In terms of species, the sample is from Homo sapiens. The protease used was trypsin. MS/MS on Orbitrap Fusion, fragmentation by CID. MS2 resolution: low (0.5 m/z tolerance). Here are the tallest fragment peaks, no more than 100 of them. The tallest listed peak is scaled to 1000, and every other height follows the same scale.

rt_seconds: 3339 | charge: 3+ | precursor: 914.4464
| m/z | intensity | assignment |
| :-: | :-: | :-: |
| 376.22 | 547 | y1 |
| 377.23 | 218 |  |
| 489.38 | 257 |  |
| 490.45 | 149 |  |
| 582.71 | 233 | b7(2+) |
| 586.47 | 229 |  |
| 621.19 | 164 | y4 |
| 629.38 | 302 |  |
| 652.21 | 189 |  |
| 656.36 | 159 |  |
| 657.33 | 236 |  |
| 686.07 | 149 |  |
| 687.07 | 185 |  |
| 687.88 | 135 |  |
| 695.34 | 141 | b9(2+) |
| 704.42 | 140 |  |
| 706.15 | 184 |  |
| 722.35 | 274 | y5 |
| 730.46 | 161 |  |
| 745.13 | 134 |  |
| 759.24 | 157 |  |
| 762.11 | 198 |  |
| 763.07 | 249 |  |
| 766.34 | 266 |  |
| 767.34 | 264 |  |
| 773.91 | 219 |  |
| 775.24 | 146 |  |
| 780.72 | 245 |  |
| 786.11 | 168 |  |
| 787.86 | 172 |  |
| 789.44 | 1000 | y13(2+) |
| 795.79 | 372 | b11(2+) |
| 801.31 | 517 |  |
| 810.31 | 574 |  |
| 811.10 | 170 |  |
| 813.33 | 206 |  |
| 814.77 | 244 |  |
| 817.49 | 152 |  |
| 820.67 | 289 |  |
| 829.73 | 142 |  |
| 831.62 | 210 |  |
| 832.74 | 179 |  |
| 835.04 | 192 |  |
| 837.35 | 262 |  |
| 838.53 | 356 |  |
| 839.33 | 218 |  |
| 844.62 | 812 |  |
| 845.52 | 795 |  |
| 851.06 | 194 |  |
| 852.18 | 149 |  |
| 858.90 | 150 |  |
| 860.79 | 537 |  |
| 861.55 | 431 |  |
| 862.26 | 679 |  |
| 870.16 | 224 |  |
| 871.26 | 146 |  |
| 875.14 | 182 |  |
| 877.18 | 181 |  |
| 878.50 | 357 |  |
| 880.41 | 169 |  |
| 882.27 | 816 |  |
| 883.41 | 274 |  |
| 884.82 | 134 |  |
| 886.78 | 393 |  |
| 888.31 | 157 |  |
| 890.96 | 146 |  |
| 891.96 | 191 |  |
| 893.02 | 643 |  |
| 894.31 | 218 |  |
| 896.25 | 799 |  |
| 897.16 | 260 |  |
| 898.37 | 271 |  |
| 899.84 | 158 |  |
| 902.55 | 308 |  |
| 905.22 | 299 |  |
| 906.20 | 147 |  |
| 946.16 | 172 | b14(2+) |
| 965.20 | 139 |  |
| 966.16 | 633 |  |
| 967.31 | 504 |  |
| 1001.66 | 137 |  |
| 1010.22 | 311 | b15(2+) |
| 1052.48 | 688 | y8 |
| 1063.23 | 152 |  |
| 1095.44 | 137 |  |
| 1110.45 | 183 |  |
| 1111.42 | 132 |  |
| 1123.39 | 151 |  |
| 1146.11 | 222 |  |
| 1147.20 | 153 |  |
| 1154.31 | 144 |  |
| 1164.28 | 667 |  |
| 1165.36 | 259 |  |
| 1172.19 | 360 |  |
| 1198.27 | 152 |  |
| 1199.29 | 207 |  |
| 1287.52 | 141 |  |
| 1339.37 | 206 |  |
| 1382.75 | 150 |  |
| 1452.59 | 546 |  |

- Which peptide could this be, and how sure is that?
  [TMT6plex]-MSEHYWTPQSNVSNETSTGK[TMT6plex] (confidence 0.99)

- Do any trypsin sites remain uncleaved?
  No, none.

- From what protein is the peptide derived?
  Ubiquitin carboxyl-terminal hydrolase 24 (USP24, Q9UPU5), residues 2535 to 2554.